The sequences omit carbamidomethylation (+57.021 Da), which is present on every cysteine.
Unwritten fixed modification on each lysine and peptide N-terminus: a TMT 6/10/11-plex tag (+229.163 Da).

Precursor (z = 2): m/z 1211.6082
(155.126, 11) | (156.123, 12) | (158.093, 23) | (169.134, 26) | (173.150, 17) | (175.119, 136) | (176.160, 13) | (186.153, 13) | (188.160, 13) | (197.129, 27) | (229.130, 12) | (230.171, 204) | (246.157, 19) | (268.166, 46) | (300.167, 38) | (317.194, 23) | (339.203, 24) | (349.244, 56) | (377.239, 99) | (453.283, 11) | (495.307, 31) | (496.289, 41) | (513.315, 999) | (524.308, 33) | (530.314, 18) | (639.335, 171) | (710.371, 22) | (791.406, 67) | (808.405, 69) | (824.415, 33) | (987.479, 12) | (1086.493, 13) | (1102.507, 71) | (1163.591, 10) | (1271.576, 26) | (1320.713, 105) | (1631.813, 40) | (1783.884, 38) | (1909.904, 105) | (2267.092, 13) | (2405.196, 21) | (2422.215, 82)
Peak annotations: 175.12 y1 +R; 246.16 y2 +A; 317.19 y3 +A; 513.32 y5 +PV; 791.41 y7 +YD; 1320.71 y10 +GKD; 1783.88 y14; 377.24 b1 +F; 524.31 b2 +F; 639.34 b3 +D; 710.37 b4 +A; 824.42 b5 +N; 987.48 b6 +Y; 1102.51 b7 +D; 1631.81 b10 +GKD; 1909.90 b12 +YD; 158.09 y1-NH3; 229.13 y2-NH3; 300.17 y3-NH3; 496.29 y5-NH3; 349.24 a1; 2422.22 precursor; 169.13 int PV-CO; 197.13 int PV; 268.17 int PVA; 339.20 int PVAA; 530.31 int DGK; 230.17 whole tag
Possible identities:
1) FFDANYDGKDYDPVAAR, very strong, 99%
PTMs: only the fixed ones | Elemental formula: C105[13C]8H162N24[15N]2O33 | Calculated monoisotopic mass: 2421.2007 Da | Precursor mass error: +0.5 ppm | Matched intensity: 90% | Backbone bonds with an ion: 12 of 16 | Species: Homo sapiens | Measured neutral mass: 2421.202 Da | Residues the ladder does not order: G8-D10, Y11-D12, P13-V14

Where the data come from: organism=Homo sapiens. Experimental condition: strain: iPSC line with NKX2-1 GFP and SFTPC tdTomato reporters; material: iPSC-derived alveolar epithelial type 2 cells; genotype: doxycycline-inducible KRAS G12D in AAVS1; extract: whole proteome; tmt mix: doxycycline vs vehicle. Digest: trypsin. The instrument used was Q Exactive HF-X. Charge deconvolution was applied to those fragments whose charge was readable.